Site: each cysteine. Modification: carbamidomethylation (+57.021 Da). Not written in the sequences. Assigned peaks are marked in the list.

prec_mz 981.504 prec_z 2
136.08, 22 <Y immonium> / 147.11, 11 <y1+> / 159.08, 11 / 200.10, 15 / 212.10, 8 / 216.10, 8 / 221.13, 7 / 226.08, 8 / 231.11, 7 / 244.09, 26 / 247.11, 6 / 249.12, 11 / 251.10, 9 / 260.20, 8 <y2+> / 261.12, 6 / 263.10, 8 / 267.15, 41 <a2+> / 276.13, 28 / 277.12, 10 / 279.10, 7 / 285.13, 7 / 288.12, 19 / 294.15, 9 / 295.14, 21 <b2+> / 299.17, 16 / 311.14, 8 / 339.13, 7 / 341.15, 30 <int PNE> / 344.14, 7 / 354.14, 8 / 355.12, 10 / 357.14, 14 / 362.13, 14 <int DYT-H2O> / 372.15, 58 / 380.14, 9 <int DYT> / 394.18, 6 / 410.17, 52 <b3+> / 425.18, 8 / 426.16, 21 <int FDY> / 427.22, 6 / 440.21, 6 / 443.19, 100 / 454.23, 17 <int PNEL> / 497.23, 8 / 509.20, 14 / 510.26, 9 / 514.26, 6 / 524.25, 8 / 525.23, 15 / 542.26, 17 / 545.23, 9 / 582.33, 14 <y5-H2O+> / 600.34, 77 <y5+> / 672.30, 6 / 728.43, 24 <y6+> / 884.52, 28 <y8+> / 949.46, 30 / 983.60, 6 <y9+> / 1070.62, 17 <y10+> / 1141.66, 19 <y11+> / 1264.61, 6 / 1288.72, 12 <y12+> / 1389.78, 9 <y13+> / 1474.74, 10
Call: FFDYTFASVGVKPNELK
Estimated probability: 99%
Modifications: none
Elemental formula: C94H136N20O26
Calculated monoisotopic mass: 1960.9935 Da
Backbone bonds with an ion: 12 of 16
Protein: Coenzyme A disulfide reductase (cdr, Q99VC0)
Residues: 328-344
Order not shown by the fragments: G10-V11, P13-E15

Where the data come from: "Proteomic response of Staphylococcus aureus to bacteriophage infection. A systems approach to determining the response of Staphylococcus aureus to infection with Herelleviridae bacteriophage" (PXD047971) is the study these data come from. The sample was sourced from Staphylococcus aureus. Sample conditions: strain: SA191REV (sequence type 239); material: cells; medium: LB. Proteins were subjected to digestion with trypsin. Data acquired on Q Exactive HF.